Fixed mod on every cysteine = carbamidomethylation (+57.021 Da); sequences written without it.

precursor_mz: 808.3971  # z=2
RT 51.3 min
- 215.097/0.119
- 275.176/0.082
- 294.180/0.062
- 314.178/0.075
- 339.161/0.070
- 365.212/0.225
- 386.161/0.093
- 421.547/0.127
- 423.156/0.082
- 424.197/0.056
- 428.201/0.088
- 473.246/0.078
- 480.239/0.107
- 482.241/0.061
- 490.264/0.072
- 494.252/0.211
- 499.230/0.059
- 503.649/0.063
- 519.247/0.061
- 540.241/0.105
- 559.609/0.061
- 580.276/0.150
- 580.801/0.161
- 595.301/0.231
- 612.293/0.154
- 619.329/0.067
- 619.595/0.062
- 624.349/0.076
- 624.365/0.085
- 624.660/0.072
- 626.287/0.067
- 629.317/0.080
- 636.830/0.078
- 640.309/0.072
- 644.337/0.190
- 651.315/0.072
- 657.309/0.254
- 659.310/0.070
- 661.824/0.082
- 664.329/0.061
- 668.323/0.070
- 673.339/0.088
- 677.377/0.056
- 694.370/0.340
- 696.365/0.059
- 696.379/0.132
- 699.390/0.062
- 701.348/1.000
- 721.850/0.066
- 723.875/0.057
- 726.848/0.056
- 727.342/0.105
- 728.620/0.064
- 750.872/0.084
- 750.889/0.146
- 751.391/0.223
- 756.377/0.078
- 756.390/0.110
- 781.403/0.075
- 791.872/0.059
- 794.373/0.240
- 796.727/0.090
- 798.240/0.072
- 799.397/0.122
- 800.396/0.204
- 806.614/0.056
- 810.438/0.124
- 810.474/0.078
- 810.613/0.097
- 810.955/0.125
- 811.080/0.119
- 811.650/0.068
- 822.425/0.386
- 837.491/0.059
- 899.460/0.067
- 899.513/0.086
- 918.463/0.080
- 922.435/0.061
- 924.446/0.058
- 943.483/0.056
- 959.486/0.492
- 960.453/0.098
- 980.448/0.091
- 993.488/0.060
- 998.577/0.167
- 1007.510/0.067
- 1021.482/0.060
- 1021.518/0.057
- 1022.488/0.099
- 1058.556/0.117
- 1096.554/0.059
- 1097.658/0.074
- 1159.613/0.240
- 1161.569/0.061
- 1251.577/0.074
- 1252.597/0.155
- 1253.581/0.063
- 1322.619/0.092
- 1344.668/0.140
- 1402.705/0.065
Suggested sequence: DVGGGATVHQVTEAFK (prob. 0.99)
Modified residues: none
Chemical formula: C70H110N20O24
Theoretical neutral mass: 1614.8002 Da
Cleavage: one end was not made by the enzyme
Explained peaks: 294.180 is y2, 365.212 is y3, 494.252 is y4, 595.301 is y5, 694.370 is y6, 822.425 is y7, 959.486 is y8, 480.239 is y8^2+, 1058.556 is y9, 1159.613 is y10, 644.337 is y12^2+, 1344.668 is y13, 701.348 is y14^2+, 750.889 is y15^2+, 215.097 is b2, 386.161 is b5, 657.309 is b8, 794.373 is b9, 922.435 is b10, 1021.518 is b11, 1251.577 is b13, 626.287 is b13^2+, 1322.619 is b14, 661.824 is b14^2+, 664.329 is y13-NH3^2+, 540.241 is b7-H2O, 726.848 is b15-NH3^2+, 629.317 is a8, 799.397 is precursor-H2O^2+, 751.391 is y15^2+ isotope

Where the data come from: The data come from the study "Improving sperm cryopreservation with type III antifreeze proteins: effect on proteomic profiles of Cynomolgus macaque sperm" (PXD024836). Sample conditions: organism: Macaca fascicularis; material: sperm. Digest: trypsin. The instrument was timsTOF Pro.